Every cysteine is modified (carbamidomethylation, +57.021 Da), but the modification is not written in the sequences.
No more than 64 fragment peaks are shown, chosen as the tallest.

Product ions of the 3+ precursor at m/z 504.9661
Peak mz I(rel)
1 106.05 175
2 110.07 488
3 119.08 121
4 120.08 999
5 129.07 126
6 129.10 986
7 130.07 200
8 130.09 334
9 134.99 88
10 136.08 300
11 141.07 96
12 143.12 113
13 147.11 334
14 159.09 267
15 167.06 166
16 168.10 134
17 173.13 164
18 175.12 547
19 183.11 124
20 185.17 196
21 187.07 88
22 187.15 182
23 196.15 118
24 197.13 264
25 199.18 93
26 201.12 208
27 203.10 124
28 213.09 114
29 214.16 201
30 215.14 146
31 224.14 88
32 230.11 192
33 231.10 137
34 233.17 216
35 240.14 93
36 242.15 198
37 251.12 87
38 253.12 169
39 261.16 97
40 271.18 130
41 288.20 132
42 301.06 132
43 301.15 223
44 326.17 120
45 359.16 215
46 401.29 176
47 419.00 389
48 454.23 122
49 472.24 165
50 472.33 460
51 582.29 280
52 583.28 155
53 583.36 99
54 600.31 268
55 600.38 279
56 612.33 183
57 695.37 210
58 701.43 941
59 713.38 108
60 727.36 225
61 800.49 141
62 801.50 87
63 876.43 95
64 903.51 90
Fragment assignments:
175.12  y1 +R
288.20  y2 +L
401.29  y3 +I
472.33  y4 +A
600.38  y5 +Q
701.43  y6 +T
242.15  b2 +QI
472.24  b4 +TE
713.38  b6 +QL
271.18  y2-NH3
583.36  y5-NH3
224.14  b2-H2O
326.17  b3-NH3
454.23  b4-H2O
582.29  b5-H2O
695.37  b6-H2O
214.16  a2
301.15  TQA internal
359.16  TEQ internal
Best match: QITEQLVTQAILR [99%]
Elemental formula: C66H117N19O21
Calculated monoisotopic mass: 1511.8671 Da
Precursor mass error: +6.2 ppm
Explained intensity: 33%
Cleavages seen: 9 of 12
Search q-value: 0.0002
Observed mass: 1511.876 Da

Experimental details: Species listed for the study: Candidatus Kuenenia stuttgartensis and Candidatus Brocadia sapporoensis. Sample details: material: enrichment culture biomass. The proteins underwent trypsin digestion. Instrument used: Q Exactive. Fragmentation used: HCD.